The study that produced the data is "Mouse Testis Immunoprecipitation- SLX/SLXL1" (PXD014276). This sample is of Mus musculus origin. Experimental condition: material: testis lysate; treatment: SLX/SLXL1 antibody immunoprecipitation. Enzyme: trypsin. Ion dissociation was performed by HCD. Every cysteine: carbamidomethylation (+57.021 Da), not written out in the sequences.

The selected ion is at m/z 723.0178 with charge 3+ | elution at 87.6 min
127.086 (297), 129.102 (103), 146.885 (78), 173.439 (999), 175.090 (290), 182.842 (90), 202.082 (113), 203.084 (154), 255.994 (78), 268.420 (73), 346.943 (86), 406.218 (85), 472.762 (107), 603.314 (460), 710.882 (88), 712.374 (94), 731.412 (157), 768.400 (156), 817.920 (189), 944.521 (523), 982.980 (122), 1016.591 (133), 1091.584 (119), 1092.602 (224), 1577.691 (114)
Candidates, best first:
#1 AMNSEVDESLFGGVKPSSQGK: 0.90
Intensity explained: 52%
Backbone bonds with an ion: 8 of 20
From protein: Cilia- and flagella-associated protein 45 (Cfap45, Q9D9U9)
Protein's organism: Mus musculus
Stretches of unproven order: A1-M2, N3-E5, E8-L10, G12-V14, P16-K21
Ions assigned:
y6 603.31
y7 731.41
y10 944.52
y10^2+ 472.76
y11 1091.58
y14^2+ 710.88
y15^2+ 768.40
y16^2+ 817.92
y19^2+ 982.98
b2 203.08
y1-18 129.10
a2 175.09
int NS 202.08